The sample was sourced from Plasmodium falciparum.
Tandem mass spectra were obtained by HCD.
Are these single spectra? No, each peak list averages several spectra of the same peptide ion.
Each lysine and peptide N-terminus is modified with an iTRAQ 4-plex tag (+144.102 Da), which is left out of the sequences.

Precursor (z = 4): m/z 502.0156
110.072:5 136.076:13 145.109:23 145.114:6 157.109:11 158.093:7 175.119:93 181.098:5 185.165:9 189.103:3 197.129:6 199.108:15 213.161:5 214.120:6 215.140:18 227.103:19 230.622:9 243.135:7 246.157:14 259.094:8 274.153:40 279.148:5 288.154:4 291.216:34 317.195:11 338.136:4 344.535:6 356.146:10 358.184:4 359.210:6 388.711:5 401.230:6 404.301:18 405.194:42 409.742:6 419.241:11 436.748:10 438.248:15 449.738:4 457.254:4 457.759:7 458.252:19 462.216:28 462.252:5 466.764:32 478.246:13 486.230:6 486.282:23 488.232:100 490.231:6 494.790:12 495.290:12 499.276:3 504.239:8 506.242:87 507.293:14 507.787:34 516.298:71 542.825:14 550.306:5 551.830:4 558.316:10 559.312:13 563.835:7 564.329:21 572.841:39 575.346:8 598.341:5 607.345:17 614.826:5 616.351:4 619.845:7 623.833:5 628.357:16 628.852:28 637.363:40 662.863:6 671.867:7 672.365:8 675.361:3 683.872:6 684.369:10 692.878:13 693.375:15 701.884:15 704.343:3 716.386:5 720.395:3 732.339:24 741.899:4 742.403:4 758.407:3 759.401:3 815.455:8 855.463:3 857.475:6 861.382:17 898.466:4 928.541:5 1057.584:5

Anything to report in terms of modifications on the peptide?
None.

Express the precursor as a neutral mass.
M = (m/z − 1.00728) × 4 = 2004.033 Da.

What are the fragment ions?
y1 +R (175.119); y4 +PFR (575.346); y6^2 +SR (409.742); y7^2 +N (466.764); y8^2 +V (516.298); y8^3 (344.535); y9^2 +I (572.841); y10^2 +E (637.363); y11^2 +E (701.884); b1 +E (274.153); b2 +M (405.194); b3 +T (506.242); b5 +PE (732.339); b6 +E (861.382); y1-H2O (157.109); y1-NH3 (158.093); y4-NH3 (558.316); y6-NH3^2 (401.230); y7-H2O^2 (457.759); y7-NH3^2 (458.252); y8-H2O^2 (507.293); y8-NH3^2 (507.787); y9-H2O^2 (563.835); y9-NH3^2 (564.329); y10-H2O^2 (628.357); y10-NH3^2 (628.852); y11-H2O^2 (692.878); y11-NH3^2 (693.375); y12-NH3^2 (741.899); b3-H2O (488.232); a1 (246.157); a3 (478.246); a5 (704.343); TP-H2O internal (181.098); IV-CO internal (185.165); TP internal (199.108); IV internal (213.161); VN internal (214.120); EI-CO internal (215.140); PE internal (227.103); EI internal (243.135); EE internal (259.094); PEE-H2O internal (338.136); PEE internal (356.146); NSR internal (358.184); VNSR internal (457.254); whole tag (145.109); y12-NH3^2+i (742.403)

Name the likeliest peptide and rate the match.
#1 EMTPEEIVNSRPFRR	99%

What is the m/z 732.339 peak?
What appears at m/z 732.339 is b5, namely the first 5 residues (EMTPE), charge 1+.

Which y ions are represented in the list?
y1, y4, y6, y7, y8, y9, y10 and y11.

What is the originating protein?
DNA/RNA-binding protein ALBA1 (ALBA1, Q8IAX8), residues 127 to 141.